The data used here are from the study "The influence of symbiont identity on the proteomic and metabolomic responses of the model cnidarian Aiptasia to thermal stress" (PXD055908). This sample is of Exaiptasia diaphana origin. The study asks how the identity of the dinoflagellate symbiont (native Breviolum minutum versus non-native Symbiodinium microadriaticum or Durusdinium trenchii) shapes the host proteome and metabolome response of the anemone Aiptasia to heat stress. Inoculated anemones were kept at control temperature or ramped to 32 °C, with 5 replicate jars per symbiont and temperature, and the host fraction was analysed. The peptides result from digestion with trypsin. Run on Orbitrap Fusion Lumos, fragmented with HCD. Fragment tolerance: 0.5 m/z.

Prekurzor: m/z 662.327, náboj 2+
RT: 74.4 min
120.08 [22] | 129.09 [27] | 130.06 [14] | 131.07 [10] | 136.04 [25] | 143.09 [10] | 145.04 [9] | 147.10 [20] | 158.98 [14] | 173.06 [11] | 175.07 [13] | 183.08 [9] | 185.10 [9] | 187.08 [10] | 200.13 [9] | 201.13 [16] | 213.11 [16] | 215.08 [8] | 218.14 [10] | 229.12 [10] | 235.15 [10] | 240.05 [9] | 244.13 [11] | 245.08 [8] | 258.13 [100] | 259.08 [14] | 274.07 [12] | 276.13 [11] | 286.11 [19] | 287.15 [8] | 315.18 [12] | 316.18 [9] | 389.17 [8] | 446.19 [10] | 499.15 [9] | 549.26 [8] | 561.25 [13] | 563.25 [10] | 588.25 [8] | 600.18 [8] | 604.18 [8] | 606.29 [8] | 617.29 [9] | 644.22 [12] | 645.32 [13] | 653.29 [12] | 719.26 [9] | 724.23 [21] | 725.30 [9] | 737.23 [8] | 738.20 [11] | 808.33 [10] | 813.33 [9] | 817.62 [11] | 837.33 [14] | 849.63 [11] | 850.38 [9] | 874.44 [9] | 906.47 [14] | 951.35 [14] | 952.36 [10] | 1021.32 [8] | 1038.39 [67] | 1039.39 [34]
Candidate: [Carbamidomethyl]-DISNLYDDIAK (60%); else D[Carbamidomethyl]ISNLYDDIAK (30%)
Source protein: Talin (A0A913YQ65); Residues: 1915-1925; Measured neutral mass: 1322.639 Da
Peak annotations for the leading candidate:
136.04	imm Y
145.04	a1
147.10	y1
173.06	b1
218.14	y2
258.13	a2
286.11	b2
446.19	y4
561.25	y5
600.18	b5
653.29	prec-H2O++
724.23	y6
725.30	y6 isotope
837.33	y7
951.35	y8
952.36	y8 isotope
1038.39	y9
1039.39	y9 isotope